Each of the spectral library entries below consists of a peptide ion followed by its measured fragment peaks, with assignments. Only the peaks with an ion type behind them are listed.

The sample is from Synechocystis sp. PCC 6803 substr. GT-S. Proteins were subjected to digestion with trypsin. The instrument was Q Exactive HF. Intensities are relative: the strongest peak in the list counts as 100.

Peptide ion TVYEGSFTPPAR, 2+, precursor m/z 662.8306
120.081 5 imm(F)
136.076 47 imm(Y)
173.128 100 a2
175.119 12 y1
201.123 57 b2
263.137 3 VY internal
265.118 25 YE-CO internal
293.112 31 YE internal
343.205 3 y3
350.134 10 YEG internal
364.185 14 b3
423.233 2 y4-NH3
440.262 72 y4
541.310 24 y5
562.771 3 y10²⁺
563.269 4 y10²⁺ M+1
688.378 20 y6
775.414 14 y7
814.418 2 y8-H2O
832.430 85 y8
943.454 4 y9-H2O
961.473 47 y9
1124.541 61 y10
Confidence in the match: 0.99